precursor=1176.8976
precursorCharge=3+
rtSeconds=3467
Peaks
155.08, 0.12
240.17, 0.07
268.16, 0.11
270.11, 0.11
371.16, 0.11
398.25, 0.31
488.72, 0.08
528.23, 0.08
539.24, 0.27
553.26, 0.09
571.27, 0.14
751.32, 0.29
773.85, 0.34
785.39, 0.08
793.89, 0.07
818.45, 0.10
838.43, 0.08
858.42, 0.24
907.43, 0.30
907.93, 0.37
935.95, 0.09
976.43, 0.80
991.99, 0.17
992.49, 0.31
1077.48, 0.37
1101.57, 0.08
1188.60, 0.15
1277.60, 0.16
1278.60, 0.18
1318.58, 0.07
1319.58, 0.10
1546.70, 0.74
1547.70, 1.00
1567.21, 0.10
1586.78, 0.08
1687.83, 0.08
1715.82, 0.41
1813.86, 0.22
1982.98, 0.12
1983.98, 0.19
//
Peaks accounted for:
y4: 539.24
y6: 751.32
y8: 976.43
y8^2+: 488.72
y9: 1077.48
y11: 1277.60
y14: 1546.70
y14^2+: 773.85
y17: 1813.86
y17^2+: 907.43
b3: 398.25
b7: 818.45
b10: 1101.57
b11: 1188.60
b15: 1586.78
b15^2+: 793.89
b16: 1715.82
b16^2+: 858.42
b19: 1982.98
b19^2+: 991.99
b30-NH3^2+: 1567.21
a16: 1687.83
int(GP): 155.08
int(PGL): 268.16
int(PGD): 270.11
int(GPES): 371.16
int(PETAE): 528.23
int(PGDTVT): 571.27
y17^2+ iso1: 907.93
b19^2+ iso1: 992.49
y11 iso1: 1278.60
y14 iso1: 1547.70
b19 iso1: 1983.98
Hits:
* LQRPPPEGPESPETAEPGLPGDTVTPQPDC[+57.0215]GFR (fairly confident, 90%)
PTMs: carbamidomethylation on C30; Molecular formula: C152H234N42O53S; Share of listed intensity explained: 93%; Backbone bonds with an ion: 12 of 32; Observed mass: 3527.671 Da

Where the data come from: Organism of origin: Homo sapiens. The sample: strain: U2OS; material: cells; genotype: overexpression of TMEM55B-GFP; extract: GFP immunoprecipitation, gel bands. Digestion was done with trypsin. Fragmentation by HCD; spectra measured on Orbitrap Fusion Lumos.